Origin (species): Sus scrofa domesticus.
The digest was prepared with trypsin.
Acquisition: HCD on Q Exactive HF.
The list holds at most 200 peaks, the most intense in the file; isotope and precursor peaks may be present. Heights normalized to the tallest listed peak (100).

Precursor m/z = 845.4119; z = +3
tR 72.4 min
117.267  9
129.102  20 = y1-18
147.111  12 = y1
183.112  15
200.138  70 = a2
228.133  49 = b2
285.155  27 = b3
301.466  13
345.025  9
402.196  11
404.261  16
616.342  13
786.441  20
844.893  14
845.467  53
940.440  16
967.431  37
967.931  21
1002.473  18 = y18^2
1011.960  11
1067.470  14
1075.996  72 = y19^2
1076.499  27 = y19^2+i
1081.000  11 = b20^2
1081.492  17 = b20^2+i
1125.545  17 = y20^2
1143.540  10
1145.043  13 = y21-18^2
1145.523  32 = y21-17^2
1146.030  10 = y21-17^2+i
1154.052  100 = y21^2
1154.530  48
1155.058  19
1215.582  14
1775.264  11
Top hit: NIGVFAVTENSNRRDEGGEDLNK
Est. probability: 0.90
Modifications: none | Theoretical neutral mass: 2533.2157 Da | Error: -0.7 ppm | Intensity explained: 57% | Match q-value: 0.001 | Measured neutral mass: 2533.214 Da